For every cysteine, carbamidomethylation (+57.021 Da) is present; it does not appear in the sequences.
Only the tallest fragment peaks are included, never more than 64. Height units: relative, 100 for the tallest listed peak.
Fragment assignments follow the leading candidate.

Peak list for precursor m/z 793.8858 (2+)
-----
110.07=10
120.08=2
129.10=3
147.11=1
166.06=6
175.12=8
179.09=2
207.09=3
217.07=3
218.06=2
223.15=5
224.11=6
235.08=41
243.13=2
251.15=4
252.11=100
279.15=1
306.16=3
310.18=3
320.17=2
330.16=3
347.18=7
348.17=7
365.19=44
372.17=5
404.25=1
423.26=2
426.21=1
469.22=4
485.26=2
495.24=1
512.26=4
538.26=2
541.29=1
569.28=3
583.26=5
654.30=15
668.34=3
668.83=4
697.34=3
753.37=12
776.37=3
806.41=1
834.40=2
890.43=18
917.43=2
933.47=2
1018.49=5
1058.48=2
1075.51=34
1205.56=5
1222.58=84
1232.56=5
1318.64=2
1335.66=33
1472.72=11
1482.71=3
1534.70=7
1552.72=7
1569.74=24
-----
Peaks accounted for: 175.12 -> y1, 306.16 -> y2, 469.22 -> y3, 583.26 -> y4, 654.30 -> y5, 753.37 -> y6, 890.43 -> y7, 1018.49 -> y8, 1075.51 -> y9, 538.26 -> y9(2+), 1222.58 -> y10, 1335.66 -> y11, 668.34 -> y11(2+), 1472.72 -> y12, 252.11 -> b2, 365.19 -> b3, 512.26 -> b4, 569.28 -> b5, 697.34 -> b6, 834.40 -> b7, 933.47 -> b8, 1058.48 -> y9-NH3, 1205.56 -> y10-NH3, 1318.64 -> y11-NH3, 235.08 -> b2-NH3, 347.18 -> b3-H2O, 348.17 -> b3-NH3, 495.24 -> b4-NH3, 224.11 -> a2, 541.29 -> a5, 806.41 -> a7, 223.15 -> HI-CO internal, 251.15 -> HI internal, 110.07 -> imm. H, 120.08 -> imm. F
Rank 1: NHIFGQHVANYMR (99%)
Modifications: none
Calculated mass: 1585.7572 Da
Precursor error: -0.1 ppm
Backbone bonds with an ion: 12 of 12
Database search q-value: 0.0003
Precursor neutral mass: 1585.757 Da
Residues the ladder does not order: none

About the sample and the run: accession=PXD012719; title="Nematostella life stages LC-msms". Derived from Nematostella vectensis. The peptides result from digestion with trypsin. Acquisition was done on Q Exactive. Processing: isotope clusters collapsed and converted to charge 1; other peaks left as measured.